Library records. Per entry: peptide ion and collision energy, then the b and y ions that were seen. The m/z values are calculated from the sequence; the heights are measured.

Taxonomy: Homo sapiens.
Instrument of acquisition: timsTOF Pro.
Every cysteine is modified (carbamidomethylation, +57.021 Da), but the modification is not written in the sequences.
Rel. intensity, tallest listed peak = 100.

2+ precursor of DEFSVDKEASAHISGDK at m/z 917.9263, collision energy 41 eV
319.1612 31 y3
406.1932 29 y4
656.3362 20 y6
693.2726 26 b6
814.4053 100 y8
950.4102 39 b8

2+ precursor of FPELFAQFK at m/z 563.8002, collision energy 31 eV
245.1284 51 b2
294.1812 26 y2
374.1711 14 b3
422.2398 29 y3
487.2551 46 b4
493.2769 42 y4
634.3235 12 b5
640.3453 42 y5
705.3607 20 b6
753.4294 100 y6
833.4192 25 b7
882.4720 50 y7
979.5247 31 y8

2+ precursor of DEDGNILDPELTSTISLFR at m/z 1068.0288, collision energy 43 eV
245.0768 34 b2
322.1874 41 y2
360.1038 46 b3
417.1252 31 b4
435.2714 30 y3
522.3035 40 y4
531.1682 43 b5
635.3875 54 y5
644.2522 100 b6
736.4352 23 y6
757.3363 20 b7
823.4672 44 y7
872.3632 52 b8
924.5149 20 y8
969.4160 20 b9
1037.5990 7 y9
1098.4586 7 b10
1166.6416 42 y10
1211.5426 6 b11
1263.6943 48 y11
1378.7213 26 y12
1491.8053 18 y13

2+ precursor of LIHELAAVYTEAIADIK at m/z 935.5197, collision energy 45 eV
260.1969 46 y2
364.2343 48 b3
375.2238 43 y3
446.2609 22 y4
493.2769 100 b4
559.3450 36 y5
606.3610 64 b5
630.3821 34 y6
677.3981 62 b6
748.4352 97 b7
759.4247 33 y7
847.5036 38 b8
860.4724 6 y8
1010.5670 30 b9
1023.5357 36 y9
1122.6041 24 y10
1193.6412 29 y11
1240.6572 25 b11
1264.6783 6 y12
1311.6943 7 b12
1377.7625 26 y13
1506.8051 13 y14

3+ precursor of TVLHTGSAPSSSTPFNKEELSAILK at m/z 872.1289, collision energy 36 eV
314.2074 56 b3
451.2664 22 b4
552.3140 57 b5
572.8323 44 y10(2+)
644.4341 49 y6
646.3665 41 y11(2+)
694.8928 55 y12(2+)
745.4167 27 y13(2+)
767.4046 27 b8
902.5193 25 y8
924.4911 38 y17(2+)
960.0096 9 y18(2+)
1003.5257 49 y19(2+)
1032.0364 26 y20(2+)
1038.5215 41 b11
1082.5602 44 y21(2+)
1086.0344 41 b21(2+)
1121.5530 47 b22(2+)
1207.6317 100 y23(2+)
1226.6012 28 b13
1234.6370 26 b24(2+)

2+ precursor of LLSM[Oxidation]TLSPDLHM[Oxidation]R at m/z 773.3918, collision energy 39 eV
314.2074 35 b3
459.2133 46 y3
562.2905 93 b5
572.2973 68 y4
675.3746 61 b6
687.3243 23 y5
762.4066 54 b7
784.3770 100 y6
871.4091 48 y7
984.4931 51 y8
1085.5408 26 y9
1319.6083 13 y11

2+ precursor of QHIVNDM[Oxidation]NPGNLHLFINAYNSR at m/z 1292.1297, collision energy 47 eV
379.2088 63 b3
539.2573 67 y4
707.3471 100 b6
837.4213 73 y7
854.3825 30 b7
968.4254 33 b8
984.4897 18 y8
1097.5739 70 y9
1234.6327 42 y10

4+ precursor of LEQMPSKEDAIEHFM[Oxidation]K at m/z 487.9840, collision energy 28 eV
294.1482 50 y2
371.1925 56 b3
441.2166 57 y3
446.2233 49 y7(2+)
568.2581 88 y9(2+)
578.2755 63 y4
599.2858 12 b5
632.3055 96 y10(2+)
675.8215 100 y11(2+)
707.3181 37 y5
724.3480 55 y12(2+)
789.8682 32 y13(2+)
820.4022 45 y6
891.4393 26 y7
943.4553 63 b8
1006.4662 41 y8
1135.5088 11 y9

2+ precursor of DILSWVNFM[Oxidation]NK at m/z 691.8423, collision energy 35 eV
342.2024 100 b3
429.2344 52 b4
555.2595 60 y4
669.3025 64 y5
768.3709 51 y6
1154.5663 61 y9

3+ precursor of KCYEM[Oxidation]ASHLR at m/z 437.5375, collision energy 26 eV
256.6506 40 y4(2+)
288.2030 48 y2
291.1230 8 b4(2+)
364.6407 46 b5(2+)
425.2619 34 y3
452.1962 29 b3
511.7398 27 y8(2+)
512.2939 100 y4
581.2388 35 b4
583.3311 27 y5
591.7552 17 y9(2+)
728.2742 36 b5
730.3665 25 y6
859.4091 15 y7
886.3433 4 b7
1022.4724 8 y8

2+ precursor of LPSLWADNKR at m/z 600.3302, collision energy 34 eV
303.2139 64 y2
411.2602 34 b4
417.2568 64 y3
532.2838 66 y4
603.3209 71 y5
789.4002 100 y6
902.4843 58 y7
989.5163 66 y8
1086.5691 50 y9